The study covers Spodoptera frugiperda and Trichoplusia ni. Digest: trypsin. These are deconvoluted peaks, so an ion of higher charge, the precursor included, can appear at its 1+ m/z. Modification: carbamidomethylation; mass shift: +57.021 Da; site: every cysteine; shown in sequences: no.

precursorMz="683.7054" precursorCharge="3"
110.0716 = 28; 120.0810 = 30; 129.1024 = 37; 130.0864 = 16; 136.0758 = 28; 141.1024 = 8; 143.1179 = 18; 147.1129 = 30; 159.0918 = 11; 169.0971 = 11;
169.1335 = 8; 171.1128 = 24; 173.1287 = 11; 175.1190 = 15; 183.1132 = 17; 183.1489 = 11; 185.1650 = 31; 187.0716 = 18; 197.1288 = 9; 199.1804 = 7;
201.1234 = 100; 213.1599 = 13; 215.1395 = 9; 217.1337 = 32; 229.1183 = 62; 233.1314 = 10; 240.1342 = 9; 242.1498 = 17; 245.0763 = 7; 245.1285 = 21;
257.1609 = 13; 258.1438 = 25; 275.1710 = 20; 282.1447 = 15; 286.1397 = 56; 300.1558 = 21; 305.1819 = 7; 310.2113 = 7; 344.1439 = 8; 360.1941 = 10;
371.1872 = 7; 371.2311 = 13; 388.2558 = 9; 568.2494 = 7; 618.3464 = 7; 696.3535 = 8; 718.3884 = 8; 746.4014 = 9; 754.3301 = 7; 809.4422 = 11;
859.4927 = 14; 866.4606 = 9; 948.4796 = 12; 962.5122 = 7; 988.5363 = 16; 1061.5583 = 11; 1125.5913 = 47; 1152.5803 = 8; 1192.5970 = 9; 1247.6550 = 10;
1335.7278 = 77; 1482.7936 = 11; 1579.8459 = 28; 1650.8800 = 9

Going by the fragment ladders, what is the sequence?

The precursor at m/z 683.7054 with charge 3+ has a neutral mass of 2048.094 Da.

The y ions, taken from the C-terminus, build up from water plus a proton (19.018):
y1 147.1129: +128.0951 = K
y2 275.1710: +128.0581 = Q
y3 388.2558: +113.0848 = L/I
y5 618.3464: +230.0906 = possibly E + T, or M + V (order not shown)
y6 746.4014: +128.0550 = Q
y7 859.4927: +113.0913 = L/I
y8 988.5363: +129.0436 = E
y9 1125.5913: +137.0550 = H
y11 1335.7278: +210.1365 = possibly L/I + P (order not shown)
y12 1482.7936: +147.0658 = F
y13 1579.8459: +97.0523 = P
y14 1650.8800: +71.0341 = A
How far from the last y ion to MH+? 398.22 = a stretch of undetermined residues

The b ions, taken from the N-terminus, build up from a proton (1.007):
b2 229.1183: +228.1110 = possibly D + L/I, or E + V, or M + P (order not shown)
b3 286.1397: +57.0214 = G

Across the two ladders, b 286.1397 to the complement of y 1650.8800: 113.09 = L/I

Partial sequence: (228.1110 Da)GLAPF(210.1365 Da)HELQ(230.0906 Da)LQK. Any L could be I.

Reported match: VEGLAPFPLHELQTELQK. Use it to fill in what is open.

228.1110: VE, 228.111 by calculation
210.1365: PL, 210.137 by calculation
230.0906: TE, 230.090 by calculation
Whole peptide: calculated 2048.094 Da, measured 2048.094.

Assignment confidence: firm
Assignments:
147.1129 → y1
275.1710 → y2
388.2558 → y3
618.3464 → y5
746.4014 → y6
859.4927 → y7
988.5363 → y8
1125.5913 → y9
1335.7278 → y11
1482.7936 → y12
1579.8459 → y13
1650.8800 → y14
229.1183 → b2
286.1397 → b3
129.1024 → y1-18
130.0864 → y1-17
257.1609 → y2-18
371.2311 → y3-17
201.1234 → a2
258.1438 → a3
141.1024 → internal AP-28
143.1179 → internal GL-28
169.0971 → internal AP
171.1128 → internal GL
187.0716 → internal EG
217.1337 → internal PF-28
242.1498 → internal LQ
245.1285 → internal PF
282.1447 → internal EGL-18
300.1558 → internal EGL
718.3884 → internal PLHELQ
110.0716 → immonium H
120.0810 → immonium F